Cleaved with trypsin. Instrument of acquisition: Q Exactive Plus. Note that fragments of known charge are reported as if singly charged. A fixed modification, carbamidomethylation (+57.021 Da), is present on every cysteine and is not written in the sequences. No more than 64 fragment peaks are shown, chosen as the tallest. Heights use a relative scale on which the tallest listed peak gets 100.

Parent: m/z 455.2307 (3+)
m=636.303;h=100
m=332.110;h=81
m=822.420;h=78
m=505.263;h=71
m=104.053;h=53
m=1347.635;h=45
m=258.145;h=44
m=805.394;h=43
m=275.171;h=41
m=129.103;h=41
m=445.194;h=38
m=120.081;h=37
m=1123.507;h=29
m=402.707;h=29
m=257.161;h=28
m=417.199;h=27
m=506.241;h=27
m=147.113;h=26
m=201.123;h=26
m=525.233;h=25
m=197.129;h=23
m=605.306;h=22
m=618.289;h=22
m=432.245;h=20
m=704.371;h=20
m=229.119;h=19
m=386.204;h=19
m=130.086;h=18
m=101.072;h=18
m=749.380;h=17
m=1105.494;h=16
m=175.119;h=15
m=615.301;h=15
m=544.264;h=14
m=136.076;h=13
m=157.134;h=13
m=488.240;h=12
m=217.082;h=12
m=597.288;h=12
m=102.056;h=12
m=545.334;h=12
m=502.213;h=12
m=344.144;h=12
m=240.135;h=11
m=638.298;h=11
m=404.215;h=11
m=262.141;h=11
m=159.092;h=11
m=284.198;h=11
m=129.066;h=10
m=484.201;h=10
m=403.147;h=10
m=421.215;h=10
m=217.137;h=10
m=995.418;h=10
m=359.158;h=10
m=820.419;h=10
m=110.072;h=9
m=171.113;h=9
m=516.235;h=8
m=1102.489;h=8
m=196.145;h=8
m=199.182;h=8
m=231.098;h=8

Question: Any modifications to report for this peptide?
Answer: The answer is no.

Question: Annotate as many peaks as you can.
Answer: y1 +K at 147.113, y2 +Q at 275.171, y3 +E at 404.215, y4 +T at 505.263, y5 +M at 636.303, y6 +I at 749.380, y7 +A at 820.419, b2 +TD at 217.082, b3 +D at 332.110, b4 +I at 445.194, b5 +V at 544.264, b6 +A at 615.301, y1-H2O at 129.103, y1-NH3 at 130.086, y2-H2O at 257.161, y2-NH3 at 258.145, y3-H2O at 386.204, y4-NH3 at 488.240, y5-H2O at 618.289, b6-H2O at 597.288, a4 at 417.199, int. VA at 171.113, int. DI-CO at 201.123, int. DI at 229.119, int. TE at 231.098, int. IVA at 284.198, int. DDI at 344.144, int. TEQ at 359.158, Imm-Q at 101.072, Imm-E at 102.056, Imm-M at 104.053

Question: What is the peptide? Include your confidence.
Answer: TDDIVAIMTEQK (firm, 99%)